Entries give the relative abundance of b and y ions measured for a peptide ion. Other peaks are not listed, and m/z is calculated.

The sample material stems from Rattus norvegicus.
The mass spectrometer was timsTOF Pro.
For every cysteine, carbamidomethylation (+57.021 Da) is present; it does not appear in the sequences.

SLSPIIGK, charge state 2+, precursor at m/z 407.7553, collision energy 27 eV
(614.387,100) y6 | (288.155,80) b3
(527.355,67) y5 | (385.208,51) b4
(430.302,46) y4 | (317.218,45) y3
(498.292,44) b5 | (727.471,44) y7

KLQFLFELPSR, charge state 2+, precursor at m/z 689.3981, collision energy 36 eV
(748.399,100) y6 | (359.204,94) y3
(630.397,83) b5 | (1008.551,83) y8
(472.288,78) y4 | (861.483,62) y7
(1019.592,62) b8 | (517.313,61) b4
(906.508,60) b7 | (1249.694,45) y10
(1136.610,30) y9

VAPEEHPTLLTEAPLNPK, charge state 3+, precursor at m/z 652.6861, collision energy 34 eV
(893.473,100) y16++ | (639.382,42) y6
(869.473,41) y8 | (568.345,34) y5
(768.425,33) y7 | (244.166,22) y2
(928.991,17) y17++ | (384.716,13) y7++
(358.208,13) y3 | (284.676,12) y5++
(780.425,11) y14++ | (982.557,11) y9
(844.946,10) y15++ | (491.782,10) y9++
(760.362,9) b7 | (435.240,9) y8++
(647.374,9) y12++ | (1095.641,8) y10
(663.310,8) b6 | (715.904,8) y13++
(431.209,8) b8++ | (320.195,7) y6++
(332.158,7) b6++ | (380.685,7) b7++
(471.293,7) y4 | (487.751,7) b9++
(544.293,6) b10++ | (974.494,6) b9
(1293.741,6) y12 | (548.324,6) y10++
(743.383,5) b14++ | (397.208,5) b4
(1188.626,5) b11 | (268.166,4) b3
(1196.688,4) y11 | (594.817,4) b11++
(861.410,4) b8 | (1388.706,3) b13
(1087.578,3) b10 | (659.338,3) b12++
(1317.668,2) b12 | (526.251,2) b5
(856.946,1) b16++ | (1430.800,1) y13
(905.473,1) b17++

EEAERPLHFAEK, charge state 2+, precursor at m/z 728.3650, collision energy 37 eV
(347.193,100) y3 | (841.457,100) y7
(615.273,95) b5 | (962.469,86) b8
(494.261,76) y4 | (825.410,70) b7
(631.320,60) y5 | (1109.537,24) b9

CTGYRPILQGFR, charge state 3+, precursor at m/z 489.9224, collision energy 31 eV
(654.365,100) y11++ | (603.841,93) y10++
(507.267,51) y4 | (848.408,42) b7
(575.330,42) y9++ | (493.798,41) y8++
(379.209,28) y3 | (733.436,23) y6
(830.488,21) y7 | (961.492,18) b8
(620.352,15) y5